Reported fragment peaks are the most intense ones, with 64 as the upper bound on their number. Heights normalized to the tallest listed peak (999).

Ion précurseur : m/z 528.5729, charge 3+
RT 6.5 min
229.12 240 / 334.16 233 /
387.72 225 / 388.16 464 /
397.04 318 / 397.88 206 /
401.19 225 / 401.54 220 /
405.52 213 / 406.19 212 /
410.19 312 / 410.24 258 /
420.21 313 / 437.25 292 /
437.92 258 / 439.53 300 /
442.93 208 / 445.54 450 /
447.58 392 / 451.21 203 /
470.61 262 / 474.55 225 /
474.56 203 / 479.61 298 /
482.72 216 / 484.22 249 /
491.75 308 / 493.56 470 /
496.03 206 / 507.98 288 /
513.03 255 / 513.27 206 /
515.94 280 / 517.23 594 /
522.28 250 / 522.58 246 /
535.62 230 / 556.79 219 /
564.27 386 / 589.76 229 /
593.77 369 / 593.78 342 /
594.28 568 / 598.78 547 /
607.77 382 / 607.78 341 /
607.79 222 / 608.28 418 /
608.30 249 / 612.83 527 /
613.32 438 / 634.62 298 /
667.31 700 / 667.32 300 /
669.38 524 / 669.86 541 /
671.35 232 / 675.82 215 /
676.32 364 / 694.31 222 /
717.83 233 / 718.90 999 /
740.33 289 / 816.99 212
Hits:
1) YSHSGFGQGRHYTS (possible)
Annotation: y12++ at 667.31, y11++ at 598.78, b3+ at 388.16, b11++ at 607.77, precursor-H2O+++ at 522.58, y11-H2O++ at 589.76

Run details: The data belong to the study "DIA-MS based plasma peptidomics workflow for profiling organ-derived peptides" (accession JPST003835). Species of origin: Mus musculus. Recorded for this sample: material: liver; extract: endogenous peptide extract. These are peptides measured without any protease digest. The peptides were measured on timsTOF HT.